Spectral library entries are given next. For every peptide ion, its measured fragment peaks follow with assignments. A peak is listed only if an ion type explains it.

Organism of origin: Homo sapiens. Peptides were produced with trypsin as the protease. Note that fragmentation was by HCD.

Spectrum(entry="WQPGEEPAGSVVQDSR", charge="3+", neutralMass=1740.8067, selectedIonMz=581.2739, ions=[(102.055,1355,"Imm-E"),(141.102,1147,"internal PA-CO"),(159.092,5512,"Imm-W"),(169.097,1075,"internal PA"),(175.119,1938,"y1"),(226.119,1301,"internal QP"),(262.151,7211,"y2"),(284.124,1910,"internal PGE"),(298.118,3791,"b2-NH3"),(315.145,2539,"b2"),(377.179,1398,"y3"),(413.166,5624,"internal PGEE"),(505.236,4487,"y4"),(604.305,9999,"y5"),(703.373,2441,"y6"),(727.303,3708,"b6"),(790.405,1614,"y7"),(847.426,5224,"y8"),(918.461,1503,"y9"),(1015.525,2141,"y10")])
Reliability: high, 99%

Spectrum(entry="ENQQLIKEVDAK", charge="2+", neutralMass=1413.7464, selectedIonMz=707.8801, ions=[(101.071,1512,"Imm-Q"),(102.055,998,"a1"),(129.102,6908,"y1-H2O"),(130.086,2505,"y1-NH3"),(147.113,4567,"y1"),(200.139,1511,"y2-H2O"),(201.124,1187,"y2-NH3"),(218.150,9999,"y2"),(226.083,2383,"b2-H2O"),(243.109,1313,"internal NQ"),(333.177,1571,"y3"),(354.140,2590,"b3-H2O"),(371.166,1063,"internal NQQ"),(372.152,1097,"b3"),(432.247,1477,"y4"),(472.239,1220,"internal KEVD"),(482.197,1833,"b4-H2O"),(543.277,1145,"y5-H2O"),(561.290,1871,"y5"),(577.828,1011,"y10-NH3 2+"),(595.282,1830,"b5-H2O"),(613.293,1083,"b5"),(689.381,4152,"y6"),(698.876,2190,"parent-H2O 2+"),(699.375,3464,"parent-NH3 2+"),(802.463,3720,"y7"),(915.557,2885,"y8"),(965.499,982,"b8-H2O"),(1026.585,1332,"y9-NH3"),(1043.607,1470,"y9"),(1180.587,1072,"b10-NH3"),(1197.596,1575,"b10")])
Reliability: high, 99%

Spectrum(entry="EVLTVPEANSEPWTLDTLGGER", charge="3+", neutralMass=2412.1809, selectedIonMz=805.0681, ions=[(102.056,3047,"a1"),(175.120,1913,"y1"),(197.129,1955,"internal VP"),(201.124,5434,"a2"),(215.140,1667,"internal LT"),(227.103,2440,"internal PE"),(229.119,5185,"b2"),(244.094,1704,"internal GGE"),(256.146,2440,"internal PW-CO"),(284.140,2971,"internal PW"),(298.141,2210,"internal PEA"),(412.184,2785,"internal PEAN"),(418.207,4372,"y4"),(425.241,6518,"b4-H2O"),(443.253,2074,"b4"),(524.310,4619,"b5-H2O"),(622.819,4677,"y11 2+"),(628.258,4045,"internal PEANSE"),(632.339,3567,"y6"),(747.365,5712,"y7"),(860.451,3925,"y8"),(927.937,1594,"y17-NH3 2+"),(936.447,2363,"y17 2+"),(961.499,5903,"y9"),(1147.576,2120,"y10"),(1244.630,9999,"y11")])
Reliability: high, 99%

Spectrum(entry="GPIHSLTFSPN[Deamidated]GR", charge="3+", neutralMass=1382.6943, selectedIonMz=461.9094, ions=[(110.072,1132,"Imm-H"),(120.082,5117,"Imm-F"),(127.088,402,"a2"),(155.083,473,"b2"),(175.120,799,"y1"),(222.615,5620,"y4 2+"),(225.100,438,"internal HS"),(232.142,6957,"y2"),(266.132,772,"y5 2+"),(330.142,704,"y3-NH3"),(347.170,6201,"y3"),(405.227,713,"b4"),(426.214,669,"y4-H2O"),(427.193,417,"y4-NH3"),(444.224,9999,"y4"),(492.262,791,"b5"),(531.256,1695,"y5"),(577.352,419,"a6"),(587.333,499,"b6-H2O"),(605.346,674,"b6"),(688.383,1483,"b7-H2O"),(706.394,1481,"b7"),(835.453,742,"b8-H2O"),(853.462,781,"b8")])
Reliability: high, 99%